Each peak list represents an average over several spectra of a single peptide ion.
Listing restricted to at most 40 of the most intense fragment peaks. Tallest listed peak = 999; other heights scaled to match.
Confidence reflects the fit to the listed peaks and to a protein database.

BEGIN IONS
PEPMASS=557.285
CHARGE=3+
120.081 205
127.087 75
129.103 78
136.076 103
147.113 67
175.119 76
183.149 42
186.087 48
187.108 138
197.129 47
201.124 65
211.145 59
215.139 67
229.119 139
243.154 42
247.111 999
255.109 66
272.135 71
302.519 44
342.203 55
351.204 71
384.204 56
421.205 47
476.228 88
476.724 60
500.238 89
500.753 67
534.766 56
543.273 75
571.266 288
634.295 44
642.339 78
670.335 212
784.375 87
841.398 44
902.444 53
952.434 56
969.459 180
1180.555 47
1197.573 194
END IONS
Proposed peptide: DRPMAVNGQVEILPM (secure)
Molecular formula: C71H120N20O22S2 | Protein: Dihydrolipoyllysine-residue succinyltransferase component of 2-oxoglutarate dehydrogenase complex (sucB, P0AFG6) | Position in protein: 353-367 | Protein's organism: Escherichia coli | Residues the ladder does not order: D1-R2, P3-A5, P14-M15
Assigned peaks: {"183.149": "int. LP-CO", "186.087": "int. GQ", "201.124": "int. VE-CO", "211.145": "int. LP", "229.119": "int. VE", "247.111": "y2", "255.109": "b2-NH3", "272.135": "b2", "342.203": "int. VEI", "421.205": "b8++", "476.228": "b9-H2O++", "476.724": "b9-NH3++", "534.766": "b10++", "543.273": "a5", "571.266": "b5", "642.339": "a6", "670.335": "b6", "784.375": "b7", "841.398": "b8", "952.434": "b9-NH3", "969.459": "b9", "1197.573": "b11"}

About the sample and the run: Organism(s): Escherichia coli. Fragmentation method: HCD.